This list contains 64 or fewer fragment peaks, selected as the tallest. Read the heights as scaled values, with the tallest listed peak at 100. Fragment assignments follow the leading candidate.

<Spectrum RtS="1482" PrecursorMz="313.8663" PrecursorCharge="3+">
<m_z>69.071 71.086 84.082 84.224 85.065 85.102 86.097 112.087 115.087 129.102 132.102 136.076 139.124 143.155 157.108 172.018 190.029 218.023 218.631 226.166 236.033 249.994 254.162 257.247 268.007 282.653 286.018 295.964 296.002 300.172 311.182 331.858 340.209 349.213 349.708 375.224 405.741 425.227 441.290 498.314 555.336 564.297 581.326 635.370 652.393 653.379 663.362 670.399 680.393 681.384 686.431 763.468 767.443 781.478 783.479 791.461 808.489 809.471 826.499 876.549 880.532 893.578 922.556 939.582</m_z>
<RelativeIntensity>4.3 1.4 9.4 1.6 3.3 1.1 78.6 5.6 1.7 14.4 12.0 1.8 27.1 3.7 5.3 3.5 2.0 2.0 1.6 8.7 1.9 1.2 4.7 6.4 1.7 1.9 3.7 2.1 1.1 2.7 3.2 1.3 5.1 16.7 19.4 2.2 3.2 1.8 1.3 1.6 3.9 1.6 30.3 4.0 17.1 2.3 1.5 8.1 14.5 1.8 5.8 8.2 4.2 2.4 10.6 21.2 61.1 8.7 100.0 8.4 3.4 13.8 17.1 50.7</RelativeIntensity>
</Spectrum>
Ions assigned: 132.102 is y1, 686.431 is y7, 783.479 is y8, 254.162 is b2, 311.182 is b3, 425.227 is b5, 581.326 is b6, 680.393 is b7, 808.489 is b8, 564.297 is b6-NH3, 282.653 is b6-NH3 2+, 663.362 is b7-NH3, 791.461 is b8-NH3, 226.166 is a2, 939.582 is precursor, 441.290 is internal-GRVK, 84.082 is K-NH3 immonium, 86.097 is L/I immonium, 112.087 is R-NH3 immonium
Assignment: RPGGGRVKI
Estimated confidence: high
Intensity explained: 48% | Order taken from the database: none

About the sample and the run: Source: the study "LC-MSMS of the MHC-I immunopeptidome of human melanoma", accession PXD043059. The sample originates from Homo sapiens. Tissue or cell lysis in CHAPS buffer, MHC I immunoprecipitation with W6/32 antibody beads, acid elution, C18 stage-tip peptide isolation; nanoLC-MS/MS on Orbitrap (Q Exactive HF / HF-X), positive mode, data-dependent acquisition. Experimental condition: extract: MHC class I immunoprecipitated peptides. A protease was not used on the sample before the peptides were measured.